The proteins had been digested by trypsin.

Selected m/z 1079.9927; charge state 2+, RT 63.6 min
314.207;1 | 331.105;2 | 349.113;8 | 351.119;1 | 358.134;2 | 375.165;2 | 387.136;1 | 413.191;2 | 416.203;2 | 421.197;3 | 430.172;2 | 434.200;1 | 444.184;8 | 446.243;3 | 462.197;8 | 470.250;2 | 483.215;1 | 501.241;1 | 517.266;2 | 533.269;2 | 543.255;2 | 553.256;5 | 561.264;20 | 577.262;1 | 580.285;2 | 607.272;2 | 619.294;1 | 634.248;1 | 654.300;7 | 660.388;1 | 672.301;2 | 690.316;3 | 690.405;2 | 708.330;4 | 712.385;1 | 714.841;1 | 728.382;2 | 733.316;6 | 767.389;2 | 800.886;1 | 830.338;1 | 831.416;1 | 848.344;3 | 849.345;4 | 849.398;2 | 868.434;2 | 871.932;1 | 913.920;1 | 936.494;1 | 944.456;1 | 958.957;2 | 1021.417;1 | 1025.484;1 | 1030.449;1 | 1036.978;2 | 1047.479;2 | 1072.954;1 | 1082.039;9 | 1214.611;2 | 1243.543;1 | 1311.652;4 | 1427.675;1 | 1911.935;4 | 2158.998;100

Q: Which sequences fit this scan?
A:
  SC[+57.0215]TIVGDDPFAQTITDYQK (confidence 99%)

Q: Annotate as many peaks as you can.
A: internal-TIV = 314.21, b3-H2O+ = 331.11, b3+ = 349.11, internal-C[+57.0215]TI = 375.17, y3-NH3+ = 421.20, a4+ = 434.20, b4-H2O+ = 444.18, b4+ = 462.20, a5+ = 533.27, b5-H2O+ = 543.26, y4+ = 553.26, b5+ = 561.26, y5+ = 654.30, b7+ = 733.32, y6+ = 767.39, b8-H2O+ = 830.34, b8+ = 848.34, b8+ isotope = 849.35, y15++ = 849.40, y7+ = 868.43, y10+ = 1214.61, y11+ = 1311.65, y17+ = 1911.94